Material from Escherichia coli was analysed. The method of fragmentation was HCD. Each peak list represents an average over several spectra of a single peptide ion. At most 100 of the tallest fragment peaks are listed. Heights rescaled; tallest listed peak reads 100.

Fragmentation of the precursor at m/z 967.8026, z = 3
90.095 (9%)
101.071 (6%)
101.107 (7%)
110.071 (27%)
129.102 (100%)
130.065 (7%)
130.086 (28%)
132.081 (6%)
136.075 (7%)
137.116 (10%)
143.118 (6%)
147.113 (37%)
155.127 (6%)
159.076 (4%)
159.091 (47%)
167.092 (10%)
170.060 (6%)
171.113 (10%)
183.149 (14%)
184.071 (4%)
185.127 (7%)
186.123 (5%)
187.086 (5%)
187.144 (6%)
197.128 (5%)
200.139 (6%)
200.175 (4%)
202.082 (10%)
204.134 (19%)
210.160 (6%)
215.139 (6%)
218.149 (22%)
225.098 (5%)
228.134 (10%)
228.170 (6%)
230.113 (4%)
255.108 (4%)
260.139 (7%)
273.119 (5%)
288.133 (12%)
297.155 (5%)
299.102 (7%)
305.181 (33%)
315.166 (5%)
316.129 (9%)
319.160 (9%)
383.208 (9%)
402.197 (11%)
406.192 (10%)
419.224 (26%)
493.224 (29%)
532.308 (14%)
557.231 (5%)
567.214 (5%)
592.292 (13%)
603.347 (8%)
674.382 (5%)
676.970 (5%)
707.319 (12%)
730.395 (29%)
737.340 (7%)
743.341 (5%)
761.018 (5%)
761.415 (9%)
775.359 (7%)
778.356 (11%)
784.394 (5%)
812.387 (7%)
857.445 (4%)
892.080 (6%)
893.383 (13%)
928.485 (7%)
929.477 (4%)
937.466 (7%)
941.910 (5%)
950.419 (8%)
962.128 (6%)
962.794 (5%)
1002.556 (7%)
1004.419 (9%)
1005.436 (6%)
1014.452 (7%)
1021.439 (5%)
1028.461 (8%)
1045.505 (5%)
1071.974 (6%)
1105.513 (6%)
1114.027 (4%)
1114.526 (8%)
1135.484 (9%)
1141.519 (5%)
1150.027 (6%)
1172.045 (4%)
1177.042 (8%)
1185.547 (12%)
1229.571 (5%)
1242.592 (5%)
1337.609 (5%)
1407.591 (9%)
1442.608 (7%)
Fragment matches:
147.113	y1 +K
218.149	y2 +A
305.181	y3 +S
419.224	y4 +N
532.308	y5 +L
603.347	y6 +A
674.382	y7 +A
761.415	y8 +S
1002.556	y10 +QL
730.395	y14^2
937.466	y18^2
1045.505	y20^2 +TD
1114.027	y21^2 +H
1229.571	y24^2 +SGS
1337.609	y26^2 +SE
892.080	y26^3
228.170	b2 +KV
812.387	b8
1028.461	b10 +TD
1442.608	b14
950.419	b18^2
1014.452	b19^2 +Q
1150.027	b22^2 +LSA
1185.547	b23^2 +A
129.102	y1-H2O
130.086	y1-NH3
200.139	y2-H2O
402.197	y4-NH3
210.160	b2-H2O
941.910	b18-NH3^2
1105.513	b21-H2O^2
1141.519	b22-NH3^2
1177.042	b23-NH3^2
101.107	a1
200.175	a2
784.394	a8
962.128	prec-NH3^3
159.076	int SA
184.071	int NS-H2O
185.127	int AL
202.082	int NS
225.098	int SH
228.134	int LN
230.113	int SAA
255.108	int NSA-H2O
273.119	int NSA
297.155	int LNS-H2O
315.166	int LNS
101.071	imm Q
110.071	imm H
1114.526	y21^2 M+1
Proposed peptides:
1. KVSESGSHTDNNADSRVDQLSAALNSAK (prob. 99%)
Elemental formula: C116H193N39O48; Theoretical neutral mass: 2900.3860 Da; Matched intensity: 57%; Bond coverage: 16 of 27; Protein's organism: Escherichia coli